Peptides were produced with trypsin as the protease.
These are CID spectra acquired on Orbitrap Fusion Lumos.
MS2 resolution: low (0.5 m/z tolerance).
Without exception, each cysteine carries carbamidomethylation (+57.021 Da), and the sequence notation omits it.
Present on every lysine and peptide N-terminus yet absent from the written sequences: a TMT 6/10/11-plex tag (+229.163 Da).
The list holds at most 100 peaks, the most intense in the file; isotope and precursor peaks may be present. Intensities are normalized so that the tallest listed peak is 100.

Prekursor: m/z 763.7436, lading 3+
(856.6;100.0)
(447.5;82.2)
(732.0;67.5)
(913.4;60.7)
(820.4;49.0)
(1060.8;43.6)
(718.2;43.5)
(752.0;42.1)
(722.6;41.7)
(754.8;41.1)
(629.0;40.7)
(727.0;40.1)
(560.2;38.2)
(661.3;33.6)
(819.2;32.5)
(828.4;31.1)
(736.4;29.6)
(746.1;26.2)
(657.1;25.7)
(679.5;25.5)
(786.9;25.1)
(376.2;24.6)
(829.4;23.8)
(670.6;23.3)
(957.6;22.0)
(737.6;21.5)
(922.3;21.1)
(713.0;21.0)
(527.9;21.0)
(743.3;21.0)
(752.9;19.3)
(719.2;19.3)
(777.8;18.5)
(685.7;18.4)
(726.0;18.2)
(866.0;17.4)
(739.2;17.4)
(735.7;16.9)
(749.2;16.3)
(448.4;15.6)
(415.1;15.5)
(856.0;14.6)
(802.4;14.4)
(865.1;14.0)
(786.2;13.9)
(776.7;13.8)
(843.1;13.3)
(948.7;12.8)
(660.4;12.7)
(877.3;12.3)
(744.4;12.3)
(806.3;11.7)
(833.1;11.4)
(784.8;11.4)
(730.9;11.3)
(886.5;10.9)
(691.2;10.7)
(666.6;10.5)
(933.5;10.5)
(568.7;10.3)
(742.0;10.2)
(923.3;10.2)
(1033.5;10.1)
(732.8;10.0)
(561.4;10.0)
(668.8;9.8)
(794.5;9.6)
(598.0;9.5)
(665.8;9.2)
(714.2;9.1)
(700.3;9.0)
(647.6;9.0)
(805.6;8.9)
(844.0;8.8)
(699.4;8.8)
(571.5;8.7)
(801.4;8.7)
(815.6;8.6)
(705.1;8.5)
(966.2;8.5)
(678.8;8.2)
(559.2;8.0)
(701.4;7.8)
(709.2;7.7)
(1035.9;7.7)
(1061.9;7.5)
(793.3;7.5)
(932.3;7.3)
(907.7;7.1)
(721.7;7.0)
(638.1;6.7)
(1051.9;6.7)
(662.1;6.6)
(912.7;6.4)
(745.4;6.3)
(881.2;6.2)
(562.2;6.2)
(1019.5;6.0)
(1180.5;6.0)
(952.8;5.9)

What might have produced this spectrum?
CTVTHPESDTLTGTIAK
Confidence: almost certain

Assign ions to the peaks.
376.2: y1 | 447.5: y2 | 560.2: y3 | 661.3: y4 | 718.2: y5 | 819.2: y6 | 932.3: y7 | 1033.5: y8 | 691.2: b4 | 828.4: b5 | 571.5: b8^2+ | 629.0: b9^2+ | 679.5: b10^2+ | 957.6: b16^2+ | 727.0: b11-18^2+ | 448.4: y2 isotope | 561.4: y3 isotope | 719.2: y5 isotope

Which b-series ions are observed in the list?
b4, b5, b8, b9, b10 and b16.

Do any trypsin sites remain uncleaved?
Zero missed sites.

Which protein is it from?
Igh protein (Igh, Q8VCX4), residues 340 to 356; it is shared, with other genes numbering 4.